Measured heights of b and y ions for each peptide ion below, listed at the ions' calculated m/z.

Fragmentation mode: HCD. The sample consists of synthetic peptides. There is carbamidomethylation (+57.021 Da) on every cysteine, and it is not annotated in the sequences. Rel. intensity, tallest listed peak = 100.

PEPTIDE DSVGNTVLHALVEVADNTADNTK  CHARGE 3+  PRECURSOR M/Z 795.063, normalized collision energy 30
ion 147.113: 8 y1
ion 203.066: 21 b2
ion 248.160: 5 y2
ion 302.135: 5 b3
ion 359.156: 6 b4
ion 362.203: 14 y3
ion 462.233: 6 b9++
ion 477.230: 19 y4
ion 497.751: 8 b10++
ion 548.267: 32 y5
ion 603.828: 13 b12++
ion 649.315: 18 y6
ion 668.349: 15 b13++
ion 763.358: 23 y7
ion 878.385: 77 y8
ion 923.458: 8 b9
ion 949.422: 100 y9
ion 994.495: 30 b10
ion 1013.016: 11 y19++
ion 1041.527: 48 y20++
ion 1048.491: 41 y10
ion 1107.579: 52 b11
ion 1177.533: 40 y11
ion 1206.648: 26 b12
ion 1276.602: 26 y12
ion 1335.690: 34 b13

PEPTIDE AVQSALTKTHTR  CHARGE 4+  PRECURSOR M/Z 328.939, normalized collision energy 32
ion 171.113: 12 b2
ion 175.119: 42 y1
ion 207.116: 8 y3++
ion 257.640: 7 y4++
ion 276.167: 27 y2
ion 286.171: 5 y7+++
ion 321.688: 11 y5++
ion 372.212: 34 y6++
ion 413.226: 49 y3
ion 428.754: 12 y7++
ion 464.272: 7 y8++
ion 514.273: 100 y4
ion 642.368: 39 y5
ion 743.416: 50 y6

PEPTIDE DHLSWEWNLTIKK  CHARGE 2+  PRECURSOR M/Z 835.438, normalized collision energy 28
ion 147.113: 18 y1
ion 253.093: 100 b2
ion 275.208: 19 y2
ion 366.177: 62 b3
ion 388.292: 8 y3
ion 453.209: 22 b4
ion 489.340: 13 y4
ion 591.272: 4 b9++
ion 602.424: 4 y5
ion 639.289: 6 b5
ion 641.796: 4 b10++
ion 709.396: 5 y11++
ion 716.466: 6 y6
ion 762.386: 3 b12++
ion 768.331: 9 b6
ion 777.925: 30 y12++
ion 902.546: 13 y7
ion 954.410: 4 b7
ion 1031.588: 14 y8
ion 1068.453: 11 b8
ion 1181.537: 11 b9
ion 1217.668: 16 y9
ion 1282.585: 4 b10
ion 1304.700: 33 y10
ion 1417.784: 15 y11

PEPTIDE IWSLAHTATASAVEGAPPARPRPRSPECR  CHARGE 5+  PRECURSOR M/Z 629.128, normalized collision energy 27
ion 175.119: 20 y1
ion 300.171: 48 b2
ion 335.150: 9 y2
ion 387.203: 7 b3
ion 525.948: 8 y13+++
ion 529.270: 11 y8++
ion 568.634: 68 y15+++
ion 570.296: 12 b11++
ion 605.814: 10 b12++
ion 611.648: 100 y16+++
ion 644.671: 64 y17+++
ion 668.350: 36 y18+++
ion 697.361: 68 y19+++
ion 721.040: 16 y20+++
ion 754.722: 30 y21+++
ion 778.401: 16 y22+++
ion 812.084: 18 y23+++
ion 823.936: 12 y14++

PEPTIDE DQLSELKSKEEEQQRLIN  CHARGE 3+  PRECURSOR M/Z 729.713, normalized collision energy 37
ion 133.061: 61 y1
ion 244.093: 100 b2
ion 246.145: 1 y2
ion 357.177: 9 b3
ion 444.209: 2 b4
ion 515.330: 5 y4
ion 573.251: 1 b5
ion 643.389: 8 y5
ion 643.839: 3 y10++
ion 687.355: 3 y11++
ion 751.402: 12 y12++
ion 771.447: 10 y6
ion 807.944: 6 y13++
ion 872.465: 2 y14++
ion 900.490: 10 y7
ion 914.955: 1 b15++
ion 915.981: 11 y15++
ion 972.523: 8 y16++
ion 1029.532: 12 y8
ion 1158.575: 11 y9
ion 1158.600: 11 b10
ion 1286.670: 5 y10
ion 1373.702: 7 y11

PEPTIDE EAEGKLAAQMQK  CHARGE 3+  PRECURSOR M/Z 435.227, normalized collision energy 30
ion 147.113: 45 y1
ion 201.087: 17 b2
ion 275.171: 36 y2
ion 406.212: 95 y3
ion 459.265: 7 y8++
ion 487.776: 54 y9++
ion 534.270: 51 y4
ion 552.298: 35 y10++
ion 605.308: 92 y5
ion 676.345: 100 y6
ion 789.429: 75 y7

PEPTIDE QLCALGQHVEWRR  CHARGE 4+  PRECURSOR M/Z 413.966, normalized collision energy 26
ion 175.119: 13 y1
ion 242.150: 2 b2
ion 259.153: 18 y3++
ion 294.828: 3 y6+++
ion 323.675: 2 y4++
ion 356.521: 19 y8+++
ion 373.209: 12 y5++
ion 394.216: 20 y9+++
ion 417.895: 11 y10+++
ion 441.738: 24 y6++
ion 471.239: 19 y11+++
ion 504.258: 9 b9++
ion 505.768: 10 y7++
ion 534.278: 100 y8++
ion 590.820: 50 y9++
ion 626.339: 22 y10++
ion 706.354: 2 y11++

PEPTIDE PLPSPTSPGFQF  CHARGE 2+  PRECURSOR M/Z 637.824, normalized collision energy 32
ion 166.086: 60 y1
ion 211.144: 41 b2
ion 294.145: 29 y2
ion 595.287: 100 y5
ion 680.361: 43 b7
ion 834.436: 40 b9
ion 981.504: 24 b10

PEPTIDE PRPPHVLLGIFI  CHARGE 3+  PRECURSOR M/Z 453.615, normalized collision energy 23
ion 132.102: 32 y1
ion 254.161: 4 b2
ion 279.170: 20 y2
ion 293.166: 4 b5++
ion 342.701: 6 b6++
ion 399.243: 11 b7++
ion 455.785: 11 b8++
ion 456.289: 5 y8++
ion 484.295: 100 b9++
ion 540.837: 63 b10++
ion 585.326: 2 b5
ion 614.372: 25 b11++
ion 684.394: 2 b6
ion 797.478: 2 b7
ion 967.584: 11 b9
ion 1080.668: 6 b10

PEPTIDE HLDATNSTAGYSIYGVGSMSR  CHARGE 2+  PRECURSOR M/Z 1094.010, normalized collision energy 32
ion 175.119: 9 y1
ion 251.150: 100 b2
ion 262.151: 5 y2
ion 366.177: 36 b3
ion 393.191: 4 y3
ion 437.214: 24 b4
ion 480.223: 5 y4
ion 537.245: 32 y5
ion 538.262: 17 b5
ion 636.313: 6 y6
ion 652.305: 14 b6
ion 693.335: 28 y7
ion 739.337: 13 b7
ion 840.385: 6 b8
ion 856.398: 29 y8
ion 911.422: 11 b9
ion 911.425: 11 y18++
ion 968.443: 6 b10
ion 969.482: 13 y9
ion 1056.514: 33 y10
ion 1131.506: 11 b11
ion 1218.539: 5 b12
ion 1219.578: 15 y11
ion 1276.599: 43 y12
ion 1331.623: 4 b13
ion 1347.636: 31 y13
ion 1448.684: 23 y14
ion 1494.686: 4 b14
ion 1535.716: 22 y15
ion 1551.707: 2 b15
ion 1649.759: 22 y16
ion 1650.776: 19 b16
ion 1750.807: 19 y17
ion 1821.844: 15 y18
ion 1936.870: 35 y19